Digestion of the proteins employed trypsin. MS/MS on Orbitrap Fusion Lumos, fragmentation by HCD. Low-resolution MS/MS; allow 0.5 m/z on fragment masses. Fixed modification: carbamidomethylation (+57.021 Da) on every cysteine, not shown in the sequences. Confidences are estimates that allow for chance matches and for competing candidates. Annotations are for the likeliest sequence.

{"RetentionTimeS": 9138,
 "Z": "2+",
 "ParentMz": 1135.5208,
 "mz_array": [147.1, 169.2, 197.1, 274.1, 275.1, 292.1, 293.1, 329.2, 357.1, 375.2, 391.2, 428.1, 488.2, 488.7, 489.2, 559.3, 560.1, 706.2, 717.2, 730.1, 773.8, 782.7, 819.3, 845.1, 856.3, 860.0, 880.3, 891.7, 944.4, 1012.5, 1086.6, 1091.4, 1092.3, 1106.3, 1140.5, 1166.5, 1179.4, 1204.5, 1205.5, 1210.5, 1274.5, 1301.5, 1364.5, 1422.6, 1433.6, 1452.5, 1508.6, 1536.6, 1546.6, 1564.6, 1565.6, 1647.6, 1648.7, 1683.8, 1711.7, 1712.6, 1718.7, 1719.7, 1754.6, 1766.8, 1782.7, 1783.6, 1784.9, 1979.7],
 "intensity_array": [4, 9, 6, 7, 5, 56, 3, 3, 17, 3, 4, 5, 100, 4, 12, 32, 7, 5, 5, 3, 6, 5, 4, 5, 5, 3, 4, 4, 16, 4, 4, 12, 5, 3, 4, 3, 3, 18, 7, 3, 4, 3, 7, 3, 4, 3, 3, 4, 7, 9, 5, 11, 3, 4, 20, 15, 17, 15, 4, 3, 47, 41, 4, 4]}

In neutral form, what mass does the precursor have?
The calculation (m/z − 1.00728) × 2 returns 2269.027 Da.

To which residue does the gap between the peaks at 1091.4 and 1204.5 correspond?
The gap comes to 113.1. The residue that fits is leucine or isoleucine (L/I), residue mass 113.1.

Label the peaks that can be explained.
y2-H2O at 274.1, y2 at 292.1, y3 at 391.2, y4 at 488.2, y5 at 559.3, y5+i at 560.1, y6 at 706.2, b6 at 717.2, y7 at 819.3, b7 at 845.1, b8 at 944.4, b9 at 1091.4, b9+i at 1092.3, b10 at 1204.5, b10+i at 1205.5, b11 at 1364.5, b12-H2O at 1433.6, b13-H2O at 1546.6, b13 at 1564.6, b13+i at 1565.6, b14 at 1711.7, b14+i at 1712.6, a15 at 1754.6, b15 at 1782.7, b15+i at 1783.6

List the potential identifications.
1. NCHM(ox)GTQVFLCSLFAPVCL (near certain, 98%)

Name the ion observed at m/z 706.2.
The signal at m/z 706.2 corresponds to y6, namely the last 6 residues (FAPVCL), charge 1+.

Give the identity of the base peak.
The signal at m/z 488.2 is annotated y4: the last 4 residues (PVCL), charge 1+.

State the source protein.
Secreted frizzled-related protein 1 (Sfrp1, Q8C4U3), residues 104 to 122.

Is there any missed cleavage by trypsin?
Missed sites: 0.